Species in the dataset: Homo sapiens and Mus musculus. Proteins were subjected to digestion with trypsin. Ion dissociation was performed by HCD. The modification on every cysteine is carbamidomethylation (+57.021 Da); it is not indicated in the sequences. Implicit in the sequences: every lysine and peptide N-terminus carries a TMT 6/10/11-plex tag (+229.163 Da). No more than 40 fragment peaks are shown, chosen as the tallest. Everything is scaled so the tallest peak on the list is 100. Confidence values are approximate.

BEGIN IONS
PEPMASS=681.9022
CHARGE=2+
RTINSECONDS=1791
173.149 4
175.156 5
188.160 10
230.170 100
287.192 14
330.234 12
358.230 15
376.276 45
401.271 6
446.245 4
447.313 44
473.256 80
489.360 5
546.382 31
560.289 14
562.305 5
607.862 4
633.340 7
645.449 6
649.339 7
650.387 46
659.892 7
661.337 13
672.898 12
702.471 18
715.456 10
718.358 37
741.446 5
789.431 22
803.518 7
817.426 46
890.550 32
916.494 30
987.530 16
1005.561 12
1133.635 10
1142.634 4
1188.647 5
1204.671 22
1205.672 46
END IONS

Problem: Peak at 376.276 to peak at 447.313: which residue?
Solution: Gap 71.037: alanine (A), residue mass 71.037.

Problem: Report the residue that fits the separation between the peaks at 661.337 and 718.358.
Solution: The distance between the peaks is 57.021, which fits the residue mass of glycine (G), 57.021.

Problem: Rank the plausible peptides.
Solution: GADSTGVVAK
Posterior probability: 0.99
Other candidates: none found

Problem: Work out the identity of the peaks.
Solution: 376.276 y(1); 447.313 y(2); 546.382 y(3); 645.449 y(4); 702.471 y(5); 803.518 y(6); 890.550 y(7); 287.192 b(1); 358.230 b(2); 473.256 b(3); 560.289 b(4); 661.337 b(5); 718.358 b(6); 817.426 b(7); 916.494 b(8); 987.530 b(9); 330.234 a(2); 633.340 a(5); 789.431 a(7); 672.898 parent-H2O++; 230.170 tag ion